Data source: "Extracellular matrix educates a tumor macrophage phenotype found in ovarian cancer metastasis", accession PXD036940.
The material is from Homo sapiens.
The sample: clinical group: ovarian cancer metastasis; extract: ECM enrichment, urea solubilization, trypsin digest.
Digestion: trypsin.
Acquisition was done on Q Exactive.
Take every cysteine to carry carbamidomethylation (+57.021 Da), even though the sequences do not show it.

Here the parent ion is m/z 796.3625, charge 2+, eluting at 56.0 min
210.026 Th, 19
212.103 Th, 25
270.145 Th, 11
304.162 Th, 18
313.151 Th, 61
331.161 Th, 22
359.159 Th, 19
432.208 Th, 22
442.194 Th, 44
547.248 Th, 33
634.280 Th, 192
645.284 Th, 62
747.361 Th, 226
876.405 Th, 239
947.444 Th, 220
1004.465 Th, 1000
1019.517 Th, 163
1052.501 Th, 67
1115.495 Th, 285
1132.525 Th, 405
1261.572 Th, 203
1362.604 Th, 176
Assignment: [Carbamyl]-SVTEQGAELSNEER
Conf.: 85%
PTMs: carbamylation on the N-terminus
Elemental formula: C62H102N20O29
Monoisotopic mass: 1590.7122 Da
Share of listed intensity explained: 92%
Cleavages seen: 10 of 13
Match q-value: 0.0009
Source protein: 14-3-3 protein zeta/delta (YWHAZ, P63104)
Protein positions: 28-41
Organism: Homo sapiens
Observed mass: 1590.710 Da
Fragment annotation: 212.103 [b2-H2O], 304.162 [y2], 313.151 [b3-H2O], 331.161 [b3], 359.159 [int(TEQ)], 442.194 [b4-H2O], 547.248 [y4], 634.280 [y5], 645.284 [b6], 747.361 [y6], 876.405 [y7], 947.444 [y8], 1004.465 [y9], 1115.495 [y10-NH3], 1132.525 [y10], 1261.572 [y11], 1362.604 [y12]